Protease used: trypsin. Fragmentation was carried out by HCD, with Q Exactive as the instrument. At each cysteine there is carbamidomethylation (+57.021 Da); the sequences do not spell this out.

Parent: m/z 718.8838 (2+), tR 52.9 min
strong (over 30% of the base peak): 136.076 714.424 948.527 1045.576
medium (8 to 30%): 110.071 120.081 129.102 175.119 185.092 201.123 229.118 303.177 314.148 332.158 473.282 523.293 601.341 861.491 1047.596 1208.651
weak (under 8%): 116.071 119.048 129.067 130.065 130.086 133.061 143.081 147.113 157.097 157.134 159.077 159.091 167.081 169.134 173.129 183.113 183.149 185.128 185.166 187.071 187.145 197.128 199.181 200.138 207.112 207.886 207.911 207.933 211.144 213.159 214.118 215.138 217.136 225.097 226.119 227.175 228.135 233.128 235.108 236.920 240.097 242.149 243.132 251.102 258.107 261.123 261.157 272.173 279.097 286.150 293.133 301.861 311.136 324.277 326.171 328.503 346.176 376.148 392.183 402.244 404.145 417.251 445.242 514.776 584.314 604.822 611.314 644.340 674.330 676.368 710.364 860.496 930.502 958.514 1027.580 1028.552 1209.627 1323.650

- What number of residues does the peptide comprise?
  It contains 12 residues.

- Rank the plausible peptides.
  IDYPSFLQAVQR
Reliability: 99%

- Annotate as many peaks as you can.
  136.076 imm(Y), 1045.576 y(9), 948.527 y(8), 714.424 y(6), 229.118 b(2), 601.341 y(5), 861.491 y(7), 523.293 y(9)^2+, 175.119 y(1), 120.081 imm(F), 473.282 y(4), 201.123 a(2), 185.092 int. PS, 314.148 int. PSF-18, 332.158 int. PSF, 1208.651 y(10), 303.177 y(2), 157.097 int. PS-28, 167.081 int. PS-18, 402.244 y(3), 584.314 y(5)-17, 233.128 int. YP-28, 604.822 y(10)^2+, 251.102 int. DY-28, 286.150 y(2)-17, 445.242 int. PSFL, 261.123 int. YP, 644.340 int. PSFLQA, 1028.552 y(9)-17, 242.149 int. LQ, 710.364 precursor-17^2+, 392.183 b(3), 228.135 int. VQ, 200.138 int. VQ-28, 279.097 int. DY, 207.112 int. SF-28, 261.157 int. FL, 235.108 int. SF, 514.776 y(9)-17^2+, 376.148 int. DYP

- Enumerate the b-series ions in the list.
  b2 and b3.